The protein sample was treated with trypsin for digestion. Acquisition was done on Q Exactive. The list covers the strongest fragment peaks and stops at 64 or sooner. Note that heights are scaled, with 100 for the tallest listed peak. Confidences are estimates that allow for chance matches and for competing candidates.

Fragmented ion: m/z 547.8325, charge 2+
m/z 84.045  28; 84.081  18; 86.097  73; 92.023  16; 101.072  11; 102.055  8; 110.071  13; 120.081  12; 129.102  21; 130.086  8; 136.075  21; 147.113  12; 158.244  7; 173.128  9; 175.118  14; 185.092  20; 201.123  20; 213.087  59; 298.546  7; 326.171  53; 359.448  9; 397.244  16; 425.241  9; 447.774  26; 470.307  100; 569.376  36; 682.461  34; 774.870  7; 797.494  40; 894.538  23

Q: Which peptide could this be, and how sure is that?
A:
#1 LSPDIVPVVR, 99%

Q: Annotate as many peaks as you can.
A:
86.097 imm(L/I)
173.128 a2
175.118 y1
185.092 internal SP
201.123 b2
213.087 internal PD
326.171 internal PDI
425.241 internal PDIV
447.774 y8++
470.307 y4
569.376 y5
682.461 y6
797.494 y7
894.538 y8

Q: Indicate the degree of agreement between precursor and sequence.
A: The error is +0.8 ppm relative to the theoretical m/z of 547.8320.

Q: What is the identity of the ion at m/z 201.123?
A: For m/z 201.123, the assignment is b2: the first 2 residues (LS), charge 1+.

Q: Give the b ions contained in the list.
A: b2.

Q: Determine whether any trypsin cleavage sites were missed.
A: None present.